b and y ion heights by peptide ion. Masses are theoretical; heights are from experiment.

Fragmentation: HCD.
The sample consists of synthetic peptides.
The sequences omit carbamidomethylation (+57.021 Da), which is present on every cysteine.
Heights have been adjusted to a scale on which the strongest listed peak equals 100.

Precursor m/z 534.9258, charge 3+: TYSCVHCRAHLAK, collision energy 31
147.113  4.0 y1 / 218.150  3.2 y2 / 265.118  8.6 b2 / 331.234  2.6 y3 / 428.235  0.7 y7++ / 468.293  1.0 y4 /
496.764  5.1 y8++ / 539.330  0.7 y5 / 546.298  4.3 y9++ / 626.314  9.4 y10++ / 636.772  2.4 b10++ / 669.830  100.0 y11++ /
693.314  1.1 b11++ / 695.431  1.0 y6 / 728.832  3.0 b12++ / 751.361  13.4 y12++ / 855.462  1.5 y7 / 992.521  0.8 y8

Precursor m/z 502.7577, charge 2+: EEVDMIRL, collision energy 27
132.102  6.0 y1 / 259.092  22.0 b2 / 288.203  22.3 y2 / 358.161  1.1 b3 / 373.715  5.7 y6++ / 401.287  26.1 y3 /
473.188  0.6 b4 / 532.328  39.7 y4 / 647.354  100.0 y5 / 746.423  53.9 y6 / 875.466  3.1 y7

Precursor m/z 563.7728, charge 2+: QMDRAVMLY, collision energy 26
182.081  51.3 y1 / 260.106  2.1 b2 / 295.165  39.7 y2 / 301.639  0.5 b5++ / 351.174  12.8 b6++ / 375.133  0.4 b3 /
416.694  33.9 b7++ / 426.206  6.0 y3 / 473.236  11.6 b8++ / 531.234  1.8 b4 / 602.271  2.8 b5 / 701.340  35.4 b6 /
752.412  1.7 y6 / 832.380  100.0 b7 / 867.439  10.3 y7 / 945.464  46.3 b8 / 998.480  3.1 y8

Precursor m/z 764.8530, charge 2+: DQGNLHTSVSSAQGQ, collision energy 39
147.076  100.0 y1 / 204.098  86.1 y2 / 244.093  44.8 b2 / 301.114  8.8 b3 / 332.156  12.9 y3 / 383.678  1.4 b7++ /
403.194  4.0 y4 / 415.157  22.5 b4 / 427.194  2.0 b8++ / 476.728  1.1 b9++ / 490.226  1.1 y5 / 528.241  24.0 b5 /
563.760  0.6 b11++ / 599.278  3.2 b12++ / 643.310  1.1 y13++ / 665.300  42.2 b6 / 676.326  2.3 y7 / 766.348  27.1 b7 /
853.380  17.3 b8 / 952.448  12.3 b9 / 1001.465  0.9 y10 / 1039.480  5.7 b10 / 1126.512  3.5 b11 / 1197.549  2.8 b12

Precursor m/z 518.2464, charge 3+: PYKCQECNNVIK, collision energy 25
147.113  26.3 y1 / 260.197  11.9 y2 / 261.123  6.6 b2 / 275.128  0.8 b4++ / 339.157  1.2 b5++ / 359.265  0.7 y3 /
374.195  1.2 y6++ / 389.218  3.2 b3 / 403.679  7.5 b6++ / 473.308  3.4 y4 / 483.694  2.4 b7++ / 540.716  4.4 b8++ /
549.249  1.0 b4 / 582.760  5.1 y9++ / 587.351  7.0 y5 / 597.737  31.4 b9++ / 646.808  53.2 y10++ / 647.271  42.1 b10++ /
677.308  3.8 b5 / 703.813  12.5 b11++ / 728.340  100.0 y11++ / 747.382  18.4 y6 / 806.350  2.5 b6 / 876.424  7.0 y7 /
1004.483  0.8 y8 / 1164.514  7.0 y9 / 1293.535  1.3 b10

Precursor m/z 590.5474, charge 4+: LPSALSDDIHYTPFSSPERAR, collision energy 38
175.119  83.3 y1 / 201.632  5.6 y3++ / 211.144  20.2 b2 / 246.156  5.9 y2 / 266.154  3.8 y4++ / 298.176  5.7 b3 /
314.680  4.4 y5++ / 369.213  6.3 b4 / 401.712  6.5 y7++ / 402.257  6.1 y3 / 475.246  7.5 y8++ / 483.241  29.6 y12+++ /
520.935  4.9 y13+++ / 523.773  54.5 y9++ / 525.267  3.7 b10++ / 559.278  8.4 y14+++ / 574.296  45.4 y10++ / 597.620  5.3 y15+++ /
626.631  20.3 y16+++ / 628.353  9.6 y5 / 655.828  100.0 y11++ / 664.325  19.4 y17+++ / 688.004  4.2 y18+++ / 717.015  17.2 y19+++ /
724.357  80.4 y12++ / 779.383  5.3 b14++ / 780.900  40.0 y13++ / 799.383  12.3 b8 / 802.417  4.4 y7 / 838.413  23.4 y14++ /
895.926  17.3 y15++ / 939.442  55.5 y16++ / 995.984  13.7 y17++ / 1046.538  8.0 y9 / 1075.019  15.9 y19++